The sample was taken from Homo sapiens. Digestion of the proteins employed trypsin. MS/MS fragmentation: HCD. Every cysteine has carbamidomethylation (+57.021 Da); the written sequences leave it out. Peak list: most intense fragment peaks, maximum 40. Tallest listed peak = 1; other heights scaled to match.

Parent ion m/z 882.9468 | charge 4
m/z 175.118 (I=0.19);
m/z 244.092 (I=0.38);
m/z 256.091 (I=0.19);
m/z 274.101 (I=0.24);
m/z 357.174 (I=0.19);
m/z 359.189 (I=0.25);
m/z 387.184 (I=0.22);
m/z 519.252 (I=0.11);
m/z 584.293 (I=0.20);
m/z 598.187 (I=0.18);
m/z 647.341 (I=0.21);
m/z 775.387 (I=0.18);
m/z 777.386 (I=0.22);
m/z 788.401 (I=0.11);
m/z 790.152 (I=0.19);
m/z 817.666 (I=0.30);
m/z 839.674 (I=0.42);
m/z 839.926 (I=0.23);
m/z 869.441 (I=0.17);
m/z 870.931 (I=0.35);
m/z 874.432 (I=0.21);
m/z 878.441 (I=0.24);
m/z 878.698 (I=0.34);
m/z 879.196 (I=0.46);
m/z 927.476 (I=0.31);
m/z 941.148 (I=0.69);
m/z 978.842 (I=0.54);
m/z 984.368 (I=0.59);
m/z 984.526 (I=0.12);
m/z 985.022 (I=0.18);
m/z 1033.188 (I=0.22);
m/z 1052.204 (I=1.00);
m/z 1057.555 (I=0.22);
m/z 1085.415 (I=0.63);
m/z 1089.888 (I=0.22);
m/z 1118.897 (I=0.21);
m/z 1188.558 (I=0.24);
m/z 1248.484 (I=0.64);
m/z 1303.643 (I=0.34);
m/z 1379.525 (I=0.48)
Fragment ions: y1 +R 175.118, y4 +QSE 519.252, y5 +K 647.341, y9^2 584.293, y14^2 870.931, y15^2 +L 927.476, y17^2 +FL 1057.555, y23^3 941.148, y24^3 +I 978.842, y25^3 +Y 1033.188, y26^3 +G 1052.204, y27^3 +L 1089.888, y27^4 817.666, b23^2 1303.643, b23^3 869.441, b29^3 1118.897, b3-H2O 244.092, b4-H2O 357.174, b8-H2O 777.386, precursor-H2O^4 878.441, precursor-NH3^4 878.698
Putative peptide: SSSLGYISKAEEYFLLKSRSDLMFEKQSER 90%
Mods: none
Formula: C156H246N40O51S
Calculated mass: 3527.7606 Da
Precursor error: -0.7 ppm
Intensity explained: 54%
Bonds covered: 13 of 29
Species: Homo sapiens
Precursor neutral mass: 3527.758 Da